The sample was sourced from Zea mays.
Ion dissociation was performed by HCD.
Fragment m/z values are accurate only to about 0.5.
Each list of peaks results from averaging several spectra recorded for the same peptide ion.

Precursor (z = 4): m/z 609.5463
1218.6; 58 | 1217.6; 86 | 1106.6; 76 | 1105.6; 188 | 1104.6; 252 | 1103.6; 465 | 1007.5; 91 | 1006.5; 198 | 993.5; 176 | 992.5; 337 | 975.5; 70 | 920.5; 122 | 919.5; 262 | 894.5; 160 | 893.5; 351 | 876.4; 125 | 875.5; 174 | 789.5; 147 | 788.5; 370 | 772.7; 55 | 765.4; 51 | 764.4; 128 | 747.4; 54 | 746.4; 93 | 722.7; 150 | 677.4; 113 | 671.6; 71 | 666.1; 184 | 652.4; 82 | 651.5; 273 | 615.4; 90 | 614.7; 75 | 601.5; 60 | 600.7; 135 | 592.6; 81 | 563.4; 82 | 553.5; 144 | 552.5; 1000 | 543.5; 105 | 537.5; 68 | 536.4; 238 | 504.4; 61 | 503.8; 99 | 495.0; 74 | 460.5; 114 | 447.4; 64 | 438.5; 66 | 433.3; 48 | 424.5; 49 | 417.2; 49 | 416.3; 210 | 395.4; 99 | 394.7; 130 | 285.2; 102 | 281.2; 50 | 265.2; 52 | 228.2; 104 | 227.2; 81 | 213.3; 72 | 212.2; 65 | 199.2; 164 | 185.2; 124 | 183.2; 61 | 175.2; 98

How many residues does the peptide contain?
20 residues in total.

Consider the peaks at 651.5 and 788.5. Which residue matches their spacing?
Gap 137.0: histidine (H), residue mass 137.1.

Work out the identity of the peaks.
175.2 [y1], 416.3 [b3], 417.2 [b3 iso1], 447.4 [b7++], 460.5 [y7++], 503.8 [y8++], 536.4 [y4], 537.5 [y4 iso1], 552.5 [y9++], 563.4 [b4], 651.5 [y5], 652.4 [y5 iso1], 666.1 [y11++], 677.4 [b5], 722.7 [y12++], 746.4 [b6-H2O], 764.4 [b6], 765.4 [b6 iso1], 788.5 [y6], 789.5 [y6 iso1], 875.5 [b7-H2O], 893.5 [b7], 894.5 [b7 iso1], 919.5 [y7], 920.5 [y7 iso1], 975.5 [b8-NH3], 992.5 [b8], 993.5 [b8 iso1], 1006.5 [y8], 1007.5 [y8 iso1], 1103.6 [y9], 1104.6 [y9 iso1], 1217.6 [y10]

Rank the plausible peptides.
MFHFNSEVLLNPSMHDTLFR, near certain

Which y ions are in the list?
y1, y4, y5, y6, y7, y8, y9, y10, y11 and y12.

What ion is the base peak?
The peak at m/z 552.5 is y9++: the last 9 residues (PSMHDTLFR), charge 2+.

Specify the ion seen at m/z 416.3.
Assignment for m/z 416.3: b3, i.e. the first 3 residues (MFH), charge 1+.

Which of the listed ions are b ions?
b3, b4, b5, b6, b7 and b8.